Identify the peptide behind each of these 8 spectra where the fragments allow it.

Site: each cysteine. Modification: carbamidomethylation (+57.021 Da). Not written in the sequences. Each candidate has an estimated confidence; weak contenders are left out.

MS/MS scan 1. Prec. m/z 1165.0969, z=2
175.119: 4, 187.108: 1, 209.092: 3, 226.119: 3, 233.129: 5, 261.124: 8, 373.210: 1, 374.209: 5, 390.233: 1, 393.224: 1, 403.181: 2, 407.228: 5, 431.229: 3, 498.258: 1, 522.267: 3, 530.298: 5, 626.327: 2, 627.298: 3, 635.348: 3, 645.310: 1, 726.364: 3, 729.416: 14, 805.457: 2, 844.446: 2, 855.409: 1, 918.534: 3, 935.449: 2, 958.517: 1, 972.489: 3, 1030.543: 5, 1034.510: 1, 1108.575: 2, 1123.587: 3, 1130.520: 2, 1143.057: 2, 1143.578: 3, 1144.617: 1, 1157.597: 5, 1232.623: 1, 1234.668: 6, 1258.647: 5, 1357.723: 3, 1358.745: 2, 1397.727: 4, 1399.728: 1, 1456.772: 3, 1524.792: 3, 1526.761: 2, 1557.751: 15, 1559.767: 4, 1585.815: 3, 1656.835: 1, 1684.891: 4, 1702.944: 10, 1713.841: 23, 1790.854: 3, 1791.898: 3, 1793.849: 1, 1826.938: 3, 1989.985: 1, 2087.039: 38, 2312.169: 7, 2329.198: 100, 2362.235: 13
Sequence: NKPYLGVCYGMQLAVIEFAR [very high]
Fragment matches:
  175.119 y_1
  226.119 b_2-NH3
  374.209 int PYL
  393.224 y_3
  431.229 int PYLG
  522.267 y_4
  530.298 int PYLGV
  635.348 y_5
  805.457 y_7
  918.534 y_8
  1234.668 y_11
  1397.727 y_12
  1557.751 y_13
  1656.835 y_14
  1713.841 y_15
  1826.938 y_16
  1989.985 y_17
  2087.039 y_18

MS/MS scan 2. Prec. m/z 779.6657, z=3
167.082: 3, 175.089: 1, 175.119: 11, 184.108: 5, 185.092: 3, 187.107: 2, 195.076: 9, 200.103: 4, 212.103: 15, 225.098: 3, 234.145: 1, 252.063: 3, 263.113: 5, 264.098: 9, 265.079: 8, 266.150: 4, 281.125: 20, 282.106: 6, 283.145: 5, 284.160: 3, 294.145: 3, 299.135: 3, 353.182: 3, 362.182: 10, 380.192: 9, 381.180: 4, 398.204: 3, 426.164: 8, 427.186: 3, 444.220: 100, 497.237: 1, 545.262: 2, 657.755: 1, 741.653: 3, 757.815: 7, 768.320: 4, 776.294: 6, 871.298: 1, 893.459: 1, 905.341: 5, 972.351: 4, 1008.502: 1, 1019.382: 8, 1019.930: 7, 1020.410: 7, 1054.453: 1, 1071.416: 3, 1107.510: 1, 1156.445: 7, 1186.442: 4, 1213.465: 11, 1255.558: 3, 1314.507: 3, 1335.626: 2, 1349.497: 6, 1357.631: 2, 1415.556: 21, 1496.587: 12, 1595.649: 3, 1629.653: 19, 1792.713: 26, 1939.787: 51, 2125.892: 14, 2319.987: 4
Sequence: NPSVFYDVTTGHNEGCDPGDR [very high]
Fragment matches:
  167.082 int PS-H2O
  175.119 y_1
  184.108 a_2
  185.092 int PS
  187.107 int SV
  195.076 b_2-NH3
  212.103 b_2
  266.150 int PSV-H2O
  281.125 b_3-H2O
  282.106 b_3-NH3
  284.160 int PSV
  299.135 b_3
  380.192 b_4-H2O
  381.180 b_4-NH3
  398.204 b_4
  426.164 int FYD
  444.220 y_4
  497.237 int SVFY
  657.755 y_12^2
  741.653 y_20^3
  757.815 y_14^2
  776.294 y_7
  905.341 y_8
  1019.382 y_9
  1019.930 y_18^2
  1054.453 y_19-H2O^2
  1107.510 b_10-NH3
  1156.445 y_10
  1213.465 y_11
  1314.507 y_12
  1415.556 y_13
  1629.653 y_15
  1792.713 y_16
  1939.787 y_17
  2125.892 y_19

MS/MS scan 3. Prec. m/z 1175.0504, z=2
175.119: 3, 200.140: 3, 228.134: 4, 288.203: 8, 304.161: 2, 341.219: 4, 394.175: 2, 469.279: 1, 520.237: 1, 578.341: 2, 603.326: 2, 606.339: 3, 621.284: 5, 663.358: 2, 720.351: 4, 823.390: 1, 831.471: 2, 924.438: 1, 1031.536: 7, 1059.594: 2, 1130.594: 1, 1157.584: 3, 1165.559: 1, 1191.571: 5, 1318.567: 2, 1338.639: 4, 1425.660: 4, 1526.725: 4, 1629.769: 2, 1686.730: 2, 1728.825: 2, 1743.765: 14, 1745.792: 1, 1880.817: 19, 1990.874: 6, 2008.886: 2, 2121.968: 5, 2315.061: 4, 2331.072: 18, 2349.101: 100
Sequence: NLLQHGCTSFCPTLVTSEER [very high]
Fragment matches:
  175.119 y_1
  200.140 a_2
  228.134 b_2
  304.161 y_2
  341.219 b_3
  469.279 b_4
  520.237 y_4
  578.341 a_5
  606.339 b_5
  621.284 y_5
  663.358 b_6
  720.351 y_6
  823.390 b_7
  924.438 b_8
  1031.536 y_9
  1191.571 y_10
  1318.567 b_11
  1338.639 y_11
  1425.660 y_12
  1526.725 y_13
  1629.769 b_14
  1686.730 y_14
  1728.825 b_15
  1743.765 y_15
  1880.817 y_16
  1990.874 y_17-H2O
  2008.886 y_17
  2121.968 y_18
  2349.101 p

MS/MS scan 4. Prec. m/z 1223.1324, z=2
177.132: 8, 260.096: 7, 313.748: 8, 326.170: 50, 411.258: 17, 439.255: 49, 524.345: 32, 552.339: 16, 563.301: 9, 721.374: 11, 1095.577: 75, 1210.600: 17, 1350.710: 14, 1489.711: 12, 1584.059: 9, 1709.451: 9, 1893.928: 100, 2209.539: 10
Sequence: LPDILPEWSAIDPNNPENLLGK [low]
Fragment matches:
  326.170 b_3
  411.258 a_4
  439.255 b_4
  524.345 a_5
  552.339 b_5
  1095.577 y_10
  1210.600 y_11
  1893.928 y_17

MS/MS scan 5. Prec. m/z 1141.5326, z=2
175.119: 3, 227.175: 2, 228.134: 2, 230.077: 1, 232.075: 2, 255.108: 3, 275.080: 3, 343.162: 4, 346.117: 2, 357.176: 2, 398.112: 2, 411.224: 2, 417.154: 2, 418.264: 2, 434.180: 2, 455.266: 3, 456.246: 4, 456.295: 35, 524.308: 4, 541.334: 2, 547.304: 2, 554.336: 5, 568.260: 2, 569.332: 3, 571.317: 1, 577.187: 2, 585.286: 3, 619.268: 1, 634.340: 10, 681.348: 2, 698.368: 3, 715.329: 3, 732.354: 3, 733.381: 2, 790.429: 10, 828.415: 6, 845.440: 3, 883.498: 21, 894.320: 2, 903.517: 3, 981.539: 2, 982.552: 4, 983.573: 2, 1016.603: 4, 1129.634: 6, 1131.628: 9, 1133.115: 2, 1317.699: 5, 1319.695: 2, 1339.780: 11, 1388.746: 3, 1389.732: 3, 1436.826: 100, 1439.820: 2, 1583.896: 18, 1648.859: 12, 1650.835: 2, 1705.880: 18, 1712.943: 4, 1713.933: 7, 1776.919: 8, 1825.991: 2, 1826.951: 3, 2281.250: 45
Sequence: GGCACAGPYAWDLLGVSESLAK [very high]
Fragment matches:
  275.080 b_3
  346.117 b_4
  418.264 y_4
  547.304 y_5
  577.187 b_6
  634.340 y_6
  790.429 y_8
  894.320 b_9
  903.517 y_9
  1016.603 y_10
  1131.628 y_11
  1317.699 y_12
  1388.746 y_13
  1648.859 y_15
  1705.880 y_16
  1776.919 y_17

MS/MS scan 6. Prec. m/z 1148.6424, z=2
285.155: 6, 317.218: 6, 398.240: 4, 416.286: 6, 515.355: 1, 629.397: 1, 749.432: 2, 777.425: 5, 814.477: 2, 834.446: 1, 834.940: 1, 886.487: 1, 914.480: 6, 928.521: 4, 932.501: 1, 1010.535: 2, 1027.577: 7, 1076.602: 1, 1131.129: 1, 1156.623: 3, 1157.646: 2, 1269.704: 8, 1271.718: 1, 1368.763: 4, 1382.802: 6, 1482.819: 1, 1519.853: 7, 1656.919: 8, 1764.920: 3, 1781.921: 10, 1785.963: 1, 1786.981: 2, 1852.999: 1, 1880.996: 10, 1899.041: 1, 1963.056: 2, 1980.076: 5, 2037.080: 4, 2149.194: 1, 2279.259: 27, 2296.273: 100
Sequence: NGLLIEHHLIEVNGQNVVGLK [very high]
Fragment matches:
  285.155 b_3
  317.218 y_3
  398.240 b_4
  416.286 y_4
  515.355 y_5
  629.397 y_6
  749.432 a_7
  777.425 b_7
  814.477 y_8
  834.446 b_15^2
  886.487 a_8
  914.480 b_8
  928.521 y_9
  1010.535 b_9-NH3
  1027.577 b_9
  1156.623 y_11
  1269.704 b_11
  1368.763 b_12
  1382.802 y_13
  1482.819 b_13
  1519.853 y_14
  1656.919 y_15
  1781.921 b_16
  1785.963 y_16
  1786.981 y_16 iso1
  1852.999 a_17
  1880.996 b_17
  1899.041 y_17
  1963.056 b_18-NH3
  1980.076 b_18
  2037.080 b_19
  2296.273 p

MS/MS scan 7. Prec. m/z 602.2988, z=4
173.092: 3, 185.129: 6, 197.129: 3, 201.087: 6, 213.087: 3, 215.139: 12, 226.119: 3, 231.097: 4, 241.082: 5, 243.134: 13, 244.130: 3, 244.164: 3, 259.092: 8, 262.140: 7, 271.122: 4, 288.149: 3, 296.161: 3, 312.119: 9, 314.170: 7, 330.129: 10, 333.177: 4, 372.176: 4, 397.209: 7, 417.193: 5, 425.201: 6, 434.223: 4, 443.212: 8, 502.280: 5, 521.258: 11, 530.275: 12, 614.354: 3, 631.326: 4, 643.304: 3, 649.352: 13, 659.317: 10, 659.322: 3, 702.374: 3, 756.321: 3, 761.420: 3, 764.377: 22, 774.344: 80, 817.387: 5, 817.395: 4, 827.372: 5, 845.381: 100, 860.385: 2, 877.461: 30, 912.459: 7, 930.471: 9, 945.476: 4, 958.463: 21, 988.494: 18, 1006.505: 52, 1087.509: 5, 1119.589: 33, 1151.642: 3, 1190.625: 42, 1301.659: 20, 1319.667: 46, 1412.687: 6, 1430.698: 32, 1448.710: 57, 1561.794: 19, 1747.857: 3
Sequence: MRELEDALEEAIELDKSTADK [very high]
Fragment matches:
  173.092 int TA
  185.129 int AL
  201.087 int EA
  215.139 int EL-CO
  231.097 int EE-CO
  241.082 int EE-H2O
  243.134 int EL
  244.130 y_2-H2O
  259.092 int EE
  262.140 y_2
  271.122 b_2-NH3
  288.149 b_2
  296.161 int ALE-H2O
  312.119 int EEA-H2O
  314.170 int ALE
  330.129 int EEA
  333.177 y_3
  372.176 int ELE
  417.193 b_3
  434.223 y_4
  443.212 int ALEE
  502.280 a_4
  521.258 y_5
  530.275 b_4
  631.326 a_5
  649.352 y_6
  659.317 b_5
  764.377 y_7
  774.344 b_6
  817.387 a_7
  827.372 b_7-H2O
  845.381 b_7
  877.461 y_8
  930.471 a_8
  958.463 b_8
  988.494 y_9-H2O
  1006.505 y_9
  1087.509 b_9
  1119.589 y_10
  1190.625 y_11
  1301.659 y_12-H2O
  1319.667 y_12
  1430.698 y_13-H2O
  1448.710 y_13
  1561.794 y_14
  1747.857 y_16

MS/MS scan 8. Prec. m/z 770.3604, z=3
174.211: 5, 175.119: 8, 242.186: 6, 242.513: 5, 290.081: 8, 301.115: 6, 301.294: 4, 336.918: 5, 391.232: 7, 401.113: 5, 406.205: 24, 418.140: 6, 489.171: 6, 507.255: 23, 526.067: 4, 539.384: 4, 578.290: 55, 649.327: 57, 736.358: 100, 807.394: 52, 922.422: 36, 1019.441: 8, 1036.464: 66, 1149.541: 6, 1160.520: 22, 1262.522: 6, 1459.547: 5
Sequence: LKTEAECEQALNDASAATGSSR [very high]
Fragment matches:
  175.119 y_1
  242.186 b_2
  290.081 int EC
  301.115 int NDA
  406.205 y_4
  418.140 int CEQ
  507.255 y_5
  578.290 y_6
  649.327 y_7
  736.358 y_8
  807.394 y_9
  922.422 y_10
  1019.441 y_11-NH3
  1036.464 y_11
  1149.541 y_12
  1160.520 b_10

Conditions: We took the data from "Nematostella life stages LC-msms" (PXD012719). Organism(s): Nematostella vectensis. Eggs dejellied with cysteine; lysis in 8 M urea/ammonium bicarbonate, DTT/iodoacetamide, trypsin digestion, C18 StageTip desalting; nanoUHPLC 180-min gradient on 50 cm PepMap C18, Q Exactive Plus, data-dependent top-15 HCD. Proteolysis was carried out with trypsin. Where isotope peaks gave a fragment's charge, it was converted to its singly charged m/z.